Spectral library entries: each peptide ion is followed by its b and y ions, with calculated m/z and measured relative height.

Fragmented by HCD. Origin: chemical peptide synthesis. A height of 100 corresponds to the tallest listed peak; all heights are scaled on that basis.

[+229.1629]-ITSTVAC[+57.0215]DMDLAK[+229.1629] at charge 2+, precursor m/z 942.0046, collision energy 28
	343.254=78.0 b1+
	376.276=62.0 y1+
	444.302=26.0 b2+
	447.313=32.0 y2+
	531.334=14.0 b3+
	560.397=100.0 y3+
	632.382=32.0 b4+
	675.424=15.0 y4+
	731.450=61.0 b5+
	802.487=42.0 b6+
	806.464=50.0 y5+
	921.491=26.0 y6+
	962.518=13.0 b7+
	1077.545=55.0 b8+
	1081.522=25.0 y7+
	1152.559=51.0 y8+
	1251.627=22.0 y9+
	1323.612=54.0 b10+
	1436.696=9.0 b11+
	1439.707=17.0 y11+
	1507.733=17.0 b12+
	1540.755=48.0 y12+

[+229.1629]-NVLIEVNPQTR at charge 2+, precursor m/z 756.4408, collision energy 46
	175.119=35.0 y1+
	276.167=8.0 y2+
	344.213=100.0 b1+
	404.225=2.0 y3+
	443.282=69.0 b2+
	501.278=25.0 y4+
	556.366=69.0 b3+
	615.321=6.0 y5+
	669.450=28.0 b4+
	714.389=11.0 y6+
	798.492=31.0 b5+
	843.432=5.0 y7+
	897.561=3.0 b6+
	956.516=6.0 y8+
	1011.604=2.0 b7+
	1069.600=3.0 y9+
	1168.668=1.0 y10+

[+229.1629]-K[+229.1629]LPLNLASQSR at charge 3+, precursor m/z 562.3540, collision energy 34
	175.119=26.0 y1+
	262.151=2.0 y2+
	294.218=50.0 b1++
	350.760=100.0 b2++
	390.210=5.0 y3+
	399.286=9.0 b3++
	455.828=44.0 b4++
	477.242=16.0 y4+
	493.275=11.0 y9++
	512.850=81.0 b5++
	548.279=34.0 y5+
	569.392=55.0 b6++
	587.428=13.0 b1+
	604.910=52.0 b7++
	648.426=27.0 b8++
	661.363=21.0 y6+
	700.512=10.0 b2+
	712.456=10.0 b9++
	755.971=15.0 b10++
	775.406=31.0 y7+
	888.490=9.0 y8+
	985.543=44.0 y9+
	1098.627=7.0 y10+

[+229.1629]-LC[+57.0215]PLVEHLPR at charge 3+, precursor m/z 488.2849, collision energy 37
	175.119=9.0 y1+
	261.661=14.0 y4++
	272.172=24.0 y2+
	326.182=2.0 y5++
	343.254=16.0 b1+
	375.716=2.0 y6++
	385.256=17.0 y3+
	503.285=100.0 b2+
	522.315=35.0 y4+
	539.799=1.0 b7++
	600.338=5.0 b3+
	651.357=35.0 y5+
	713.422=30.0 b4+
	750.426=27.0 y6+
	812.490=7.0 b5+
	863.510=3.0 y7+
	941.533=7.0 b6+
	960.562=3.0 y8+

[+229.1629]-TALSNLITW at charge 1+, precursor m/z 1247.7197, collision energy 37
	205.097=1.0 y1+
	306.145=2.0 y2+
	331.218=21.0 b1+
	402.255=46.0 b2+
	515.339=38.0 b3+
	602.371=35.0 b4+
	716.414=100.0 b5+
	829.498=47.0 b6+
	942.582=11.0 b7+
	1043.630=2.0 b8+

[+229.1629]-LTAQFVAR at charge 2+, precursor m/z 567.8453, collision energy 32
	175.119=100.0 y1+
	246.156=8.0 y2+
	343.254=51.0 b1+
	345.224=4.0 y3+
	444.302=17.0 b2+
	492.293=7.0 y4+
	515.339=20.0 b3+
	620.352=8.0 y5+
	643.398=85.0 b4+
	691.389=21.0 y6+
	790.466=90.0 b5+
	792.436=79.0 y7+
	889.534=53.0 b6+
	960.572=41.0 b7+

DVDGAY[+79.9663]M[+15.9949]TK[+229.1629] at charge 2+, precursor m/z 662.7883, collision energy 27
	215.103=22.0 b2+
	330.130=13.0 b3+
	376.276=41.0 y1+
	387.151=10.0 b4+
	434.198=11.0 y4++
	458.188=21.0 b5+
	469.716=17.0 y5++
	477.323=39.0 y2+
	498.227=58.0 y6++
	555.741=100.0 y7++
	624.359=42.0 y3+
	701.218=6.0 b6+
	867.388=61.0 y4+
	938.426=12.0 y5+
	995.447=13.0 y6+
	1110.474=11.0 y7+

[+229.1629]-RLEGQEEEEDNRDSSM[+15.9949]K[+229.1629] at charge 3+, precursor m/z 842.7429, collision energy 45
	376.276=95.7 y1+
	386.271=92.4 b1+
	471.764=21.7 b6++
	499.355=13.0 b2+
	536.285=33.7 b7++
	600.807=22.8 b8++
	628.398=48.9 b3+
	685.419=41.3 b4+
	722.841=39.1 b10++
	779.863=17.4 b11++
	813.478=29.3 b5+
	915.427=18.5 b13++
	942.521=34.8 b6+
	1071.563=35.9 b7+
	1200.606=28.3 b8+
	1329.648=33.7 b9+
	1444.675=100.0 b10+

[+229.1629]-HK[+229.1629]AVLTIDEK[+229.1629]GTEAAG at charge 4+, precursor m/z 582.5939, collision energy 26
	147.076=14.7 y2+
	218.114=6.7 y3+
	336.564=1.3 b5+++
	370.246=8.0 b6+++
	407.941=4.0 b7+++
	446.283=12.0 b8+++
	447.800=4.0 b4++
	489.297=13.3 b9+++
	504.342=6.7 b5++
	505.225=2.7 y6+
	554.866=20.0 b6++
	608.383=61.3 b10+++
	611.408=13.3 b7++
	627.391=18.7 b11+++
	661.073=28.0 b12+++
	668.921=10.7 b8++
	704.087=85.4 b13+++
	727.766=100.0 b14+++
	733.443=2.7 b9++

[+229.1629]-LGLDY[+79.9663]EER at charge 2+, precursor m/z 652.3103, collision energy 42
	175.119=95.0 y1+
	304.162=66.0 y2+
	343.254=33.0 b1+
	400.276=31.0 b2+
	433.204=6.0 y3+
	513.360=20.0 b3+
	628.387=100.0 b4+
	676.234=45.0 y4+
	791.261=7.0 y5+
	871.416=16.0 b5+
	904.345=4.0 y6+
	961.366=22.0 y7+
	1000.459=12.0 b6+

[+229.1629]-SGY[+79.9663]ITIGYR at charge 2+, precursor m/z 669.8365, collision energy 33
	175.119=86.0 y1+
	317.202=25.0 b1+
	338.182=21.0 y2+
	374.224=8.0 b2+
	395.204=100.0 y3+
	508.288=21.0 y4+
	609.336=10.0 y5+
	617.253=22.0 b3+
	722.420=9.0 y6+
	730.337=25.0 b4+
	831.385=40.0 b5+
	944.469=38.0 b6+
	1001.491=44.0 b7+
	1022.471=23.0 y8+
	1164.554=41.0 b8+

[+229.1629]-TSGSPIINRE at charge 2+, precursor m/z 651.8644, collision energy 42
	148.060=2.0 y1+
	304.162=8.0 y2+
	331.218=16.0 b1+
	475.271=17.0 b3+
	531.289=8.0 y4+
	562.303=100.0 b4+
	578.338=9.0 b9++
	644.373=3.0 y5+
	659.356=7.0 b5+
	741.425=21.0 y6+
	772.440=74.0 b6+
	828.457=5.0 y7+
	972.511=29.0 y9+
	999.567=11.0 b8+

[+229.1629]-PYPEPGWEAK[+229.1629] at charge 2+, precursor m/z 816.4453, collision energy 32
	327.223=2.0 b1+
	376.276=14.0 y1+
	447.313=23.0 y2+
	458.758=3.0 y6++
	490.286=68.0 b2+
	571.806=3.0 y8++
	576.355=11.0 y3+
	716.382=57.0 b4+
	762.435=8.0 y4+
	819.456=5.0 y5+
	870.456=7.0 b6+
	916.509=100.0 y6+
	1045.552=7.0 y7+
	1056.535=6.0 b7+
	1142.604=100.0 y8+
	1185.578=16.0 b8+
	1256.615=10.0 b9+
	1305.668=12.0 y9+